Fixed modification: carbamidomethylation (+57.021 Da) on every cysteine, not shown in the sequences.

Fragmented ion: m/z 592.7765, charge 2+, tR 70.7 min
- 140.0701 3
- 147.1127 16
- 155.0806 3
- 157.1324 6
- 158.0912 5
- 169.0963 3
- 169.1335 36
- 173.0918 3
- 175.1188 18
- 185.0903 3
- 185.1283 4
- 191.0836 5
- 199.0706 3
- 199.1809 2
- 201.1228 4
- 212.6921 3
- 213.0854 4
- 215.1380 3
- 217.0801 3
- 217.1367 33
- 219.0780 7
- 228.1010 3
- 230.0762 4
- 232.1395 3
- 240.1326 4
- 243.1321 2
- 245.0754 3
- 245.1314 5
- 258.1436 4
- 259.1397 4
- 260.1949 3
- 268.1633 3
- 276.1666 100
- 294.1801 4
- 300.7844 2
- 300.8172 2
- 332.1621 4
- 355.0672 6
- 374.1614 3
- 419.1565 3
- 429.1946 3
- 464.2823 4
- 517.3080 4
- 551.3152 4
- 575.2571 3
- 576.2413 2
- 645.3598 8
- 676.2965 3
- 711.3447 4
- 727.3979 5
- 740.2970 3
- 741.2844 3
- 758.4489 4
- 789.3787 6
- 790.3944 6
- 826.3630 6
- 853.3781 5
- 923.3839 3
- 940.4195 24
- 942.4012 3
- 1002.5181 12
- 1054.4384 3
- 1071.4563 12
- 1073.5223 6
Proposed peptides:
* IMNDCSGFIK: almost certain
Mods: only the fixed ones
Calculated mass: 1183.5366 Da
Precursor mass error: +1.6 ppm
Bonds covered: 8 of 9
Source protein: Long-chain-fatty-acid--CoA ligase 1 (Acsl1, P18163)
Residues: 294-303
Organism: Rattus norvegicus
Measured neutral mass: 1183.538 Da
What each peak is: 147.1127 (y1), 260.1949 (y2), 464.2823 (y4), 551.3152 (y5), 276.1666 (y5^2+), 711.3447 (y6), 826.3630 (y7), 940.4195 (y8), 1071.4563 (y9), 245.1314 (b2), 923.3839 (y8-NH3), 1054.4384 (y9-NH3), 217.1367 (a2), 230.0762 (internal ND)

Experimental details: Derived from Rattus norvegicus. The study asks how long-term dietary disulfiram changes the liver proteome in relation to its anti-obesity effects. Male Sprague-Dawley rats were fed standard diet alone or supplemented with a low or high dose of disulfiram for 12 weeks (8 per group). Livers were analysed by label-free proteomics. Experimental condition: strain: Sprague-Dawley; material: liver; treatment: disulfiram; dose: 100 mg/kg body weight; medium: standard diet; time: 12 weeks. Protease: trypsin. The instrument was Q Exactive, and the fragmentation method was HCD.